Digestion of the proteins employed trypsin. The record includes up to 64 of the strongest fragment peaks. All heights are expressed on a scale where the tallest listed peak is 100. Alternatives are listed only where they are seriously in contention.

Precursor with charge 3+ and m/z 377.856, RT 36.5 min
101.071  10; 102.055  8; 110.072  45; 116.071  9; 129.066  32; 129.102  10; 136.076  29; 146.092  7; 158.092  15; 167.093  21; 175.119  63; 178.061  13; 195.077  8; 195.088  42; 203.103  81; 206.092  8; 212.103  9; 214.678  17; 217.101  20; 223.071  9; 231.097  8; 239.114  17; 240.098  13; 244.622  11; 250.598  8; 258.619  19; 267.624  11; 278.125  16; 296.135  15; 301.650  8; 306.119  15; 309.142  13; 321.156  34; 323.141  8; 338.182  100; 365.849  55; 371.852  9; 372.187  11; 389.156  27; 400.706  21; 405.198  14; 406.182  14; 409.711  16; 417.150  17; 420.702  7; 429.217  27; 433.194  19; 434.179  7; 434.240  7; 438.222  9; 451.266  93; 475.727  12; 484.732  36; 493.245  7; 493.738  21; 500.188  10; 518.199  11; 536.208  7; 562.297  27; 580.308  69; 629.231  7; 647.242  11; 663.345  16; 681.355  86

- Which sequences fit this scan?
  QQGHTELYR, probability 99%

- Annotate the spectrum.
  175.119 y1; 338.182 y2; 451.266 y3; 580.308 y4; 681.355 y5; 409.711 y6^2; 438.222 y7^2; 158.092 y1-17; 321.156 y2-17; 434.240 y3-17; 562.297 y4-18; 663.345 y5-18; 400.706 y6-18^2; 429.217 y7-18^2; 493.245 y8-18^2; 493.738 y8-17^2; 239.114 b2-18; 240.098 b2-17; 296.135 b3-18; 433.194 b4-18; 434.179 b4-17; 217.101 b4-18^2; 267.624 b5-18^2; 101.071 a1; 371.852 prec-18^3; 167.093 int. GH-28; 195.088 int. GH; 203.103 int. TE-28; 231.097 int. TE; 102.055 E immonium; 110.072 H immonium; 136.076 Y immonium; 372.187 prec-18^3 13C

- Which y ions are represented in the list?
  y1, y2, y3, y4, y5, y6 and y7.